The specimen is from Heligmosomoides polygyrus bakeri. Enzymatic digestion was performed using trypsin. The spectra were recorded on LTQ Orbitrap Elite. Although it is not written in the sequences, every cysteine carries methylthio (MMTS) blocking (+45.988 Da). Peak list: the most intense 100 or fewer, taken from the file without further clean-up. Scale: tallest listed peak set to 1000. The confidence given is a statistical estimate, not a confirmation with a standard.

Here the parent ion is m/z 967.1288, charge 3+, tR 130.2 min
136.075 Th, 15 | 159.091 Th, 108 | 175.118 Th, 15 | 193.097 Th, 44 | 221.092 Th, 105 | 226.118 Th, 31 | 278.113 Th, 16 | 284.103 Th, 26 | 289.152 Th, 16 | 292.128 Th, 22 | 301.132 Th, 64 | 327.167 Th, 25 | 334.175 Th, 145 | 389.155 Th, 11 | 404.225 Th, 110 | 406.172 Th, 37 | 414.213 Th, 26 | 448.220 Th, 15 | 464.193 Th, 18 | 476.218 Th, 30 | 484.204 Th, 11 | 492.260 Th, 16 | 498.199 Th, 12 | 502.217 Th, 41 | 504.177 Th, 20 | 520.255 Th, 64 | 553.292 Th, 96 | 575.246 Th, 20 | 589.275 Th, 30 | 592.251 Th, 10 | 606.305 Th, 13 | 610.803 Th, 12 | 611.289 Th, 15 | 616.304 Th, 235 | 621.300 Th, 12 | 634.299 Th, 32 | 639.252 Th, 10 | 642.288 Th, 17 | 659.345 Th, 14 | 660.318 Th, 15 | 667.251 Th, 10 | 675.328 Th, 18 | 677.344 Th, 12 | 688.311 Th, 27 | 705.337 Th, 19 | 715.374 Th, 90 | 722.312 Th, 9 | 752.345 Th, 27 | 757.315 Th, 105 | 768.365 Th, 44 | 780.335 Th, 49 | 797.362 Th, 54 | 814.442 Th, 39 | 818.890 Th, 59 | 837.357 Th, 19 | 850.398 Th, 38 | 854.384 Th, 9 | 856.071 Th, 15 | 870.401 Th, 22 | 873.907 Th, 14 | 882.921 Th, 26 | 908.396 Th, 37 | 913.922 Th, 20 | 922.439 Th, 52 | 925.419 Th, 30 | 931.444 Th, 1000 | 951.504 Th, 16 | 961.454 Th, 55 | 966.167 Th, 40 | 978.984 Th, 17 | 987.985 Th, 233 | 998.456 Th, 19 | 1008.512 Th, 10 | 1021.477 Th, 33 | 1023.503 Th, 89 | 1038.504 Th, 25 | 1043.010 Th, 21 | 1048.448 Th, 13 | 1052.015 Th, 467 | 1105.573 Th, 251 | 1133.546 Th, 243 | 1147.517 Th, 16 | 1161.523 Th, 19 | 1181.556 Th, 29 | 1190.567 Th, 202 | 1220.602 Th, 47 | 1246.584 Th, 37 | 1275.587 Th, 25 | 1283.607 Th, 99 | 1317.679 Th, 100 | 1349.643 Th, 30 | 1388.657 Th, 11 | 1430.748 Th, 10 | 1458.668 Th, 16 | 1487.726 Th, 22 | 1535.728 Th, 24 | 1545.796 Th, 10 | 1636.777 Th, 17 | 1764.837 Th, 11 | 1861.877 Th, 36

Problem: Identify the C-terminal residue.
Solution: R (arginine).

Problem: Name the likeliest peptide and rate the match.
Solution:
  GYIWNYGALPQTWEDPGHVVPDTGAR - 99%

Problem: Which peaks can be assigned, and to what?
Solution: 136.075 is imm(Y); 159.091 is imm(W); 175.118 is y1; 193.097 is a2; 221.092 is b2; 226.118 is internal-PQ; 278.113 is internal-NY; 292.128 is internal-YGA; 301.132 is internal-WN; 327.167 is internal-PQT; 334.175 is b3; 404.225 is y4; 406.172 is internal-NYGA; 414.213 is internal-IWN; 464.193 is internal-WNY; 492.260 is a4; 520.255 is b4; 553.292 is y11(2+); 606.305 is a5; 610.803 is y12(2+); 616.304 is y6; 634.299 is b5; 642.288 is internal-PQTWE; 675.328 is y13(2+); 715.374 is y7; 757.315 is internal-PQTWED; 768.365 is y14(2+); 780.335 is b6-NH3; 797.362 is b6; 814.442 is y8; 818.890 is y15(2+); 837.357 is b7-NH3; 854.384 is b7; 856.071 is y23(3+); 873.907 is y16-H2O(2+); 882.921 is y16(2+); 908.396 is b8-NH3; 922.439 is y17-H2O(2+); 925.419 is b8; 931.444 is y17(2+); 951.504 is y9; 961.454 is prec-NH3(3+); 978.984 is y18-H2O(2+); 987.985 is y18(2+); 1021.477 is b9-NH3; 1023.503 is y19(2+); 1038.504 is b9; 1043.010 is y20-H2O(2+); 1052.015 is y20(2+); 1105.573 is y11; 1133.546 is y21(2+); 1181.556 is y22-H2O(2+); 1190.567 is y22(2+); 1220.602 is y12; 1246.584 is b11-NH3; 1283.607 is y23(2+); 1349.643 is y13; 1535.728 is y14; 1636.777 is y15; 1764.837 is y16; 1861.877 is y17